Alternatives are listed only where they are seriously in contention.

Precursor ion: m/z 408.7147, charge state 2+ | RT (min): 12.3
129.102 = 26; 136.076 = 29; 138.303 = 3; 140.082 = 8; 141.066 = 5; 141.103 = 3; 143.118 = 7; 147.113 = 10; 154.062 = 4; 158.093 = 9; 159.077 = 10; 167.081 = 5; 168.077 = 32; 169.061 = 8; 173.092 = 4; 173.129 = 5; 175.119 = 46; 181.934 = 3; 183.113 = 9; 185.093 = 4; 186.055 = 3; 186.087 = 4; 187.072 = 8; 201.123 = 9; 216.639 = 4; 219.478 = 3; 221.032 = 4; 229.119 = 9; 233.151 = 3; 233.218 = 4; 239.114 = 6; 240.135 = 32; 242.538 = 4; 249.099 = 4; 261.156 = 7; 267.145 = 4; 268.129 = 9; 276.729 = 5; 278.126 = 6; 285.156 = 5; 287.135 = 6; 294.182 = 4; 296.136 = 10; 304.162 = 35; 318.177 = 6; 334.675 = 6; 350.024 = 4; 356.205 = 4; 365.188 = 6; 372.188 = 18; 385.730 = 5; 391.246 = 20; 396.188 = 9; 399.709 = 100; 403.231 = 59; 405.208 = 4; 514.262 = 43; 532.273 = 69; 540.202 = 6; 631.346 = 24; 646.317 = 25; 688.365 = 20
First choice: QGVEVER
Confidence in the match: 99%
Also possible: nothing close
PTMs: none
Molecular formula: C33H57N11O13
Theoretical neutral mass: 815.4137 Da
Mass error: +1.4 ppm
Matched intensity: 59%
Bonds covered: 6 of 6
Source protein: tRNA pseudouridine synthase B (truB, A0A2K8UGJ8)
Protein's organism: Candidatus Thiodictyon
Observed mass: 815.415 Da
Order taken from the database: none
Identified fragments: 175.12 [y1] | 304.16 [y2] | 403.23 [y3] | 532.27 [y4] | 631.35 [y5] | 688.37 [y6] | 186.09 [b2] | 285.16 [b3] | 287.14 [y2-NH3] | 514.26 [y4-H2O] | 168.08 [b2-H2O] | 169.06 [b2-NH3] | 267.15 [b3-H2O] | 268.13 [b3-NH3] | 396.19 [b4-H2O] | 158.09 [a2] | 399.71 [prec-H2O²⁺] | 201.12 [internal VE-CO] | 229.12 [internal VE]

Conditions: The sample derives from Candidatus Thiodictyon syntrophicum str. Cad16. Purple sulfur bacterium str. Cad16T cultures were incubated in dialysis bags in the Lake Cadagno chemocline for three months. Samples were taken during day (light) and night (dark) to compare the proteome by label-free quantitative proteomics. Sample conditions: strain: Cad16T; genome: GCA_002813775.1; material: cells from in situ dialysis bag culture; medium: autotrophic Pfennig's medium II; setting: Lake Cadagno chemocline, in situ. The protease used was trypsin. Instrument: Q Exactive; fragmentation: HCD.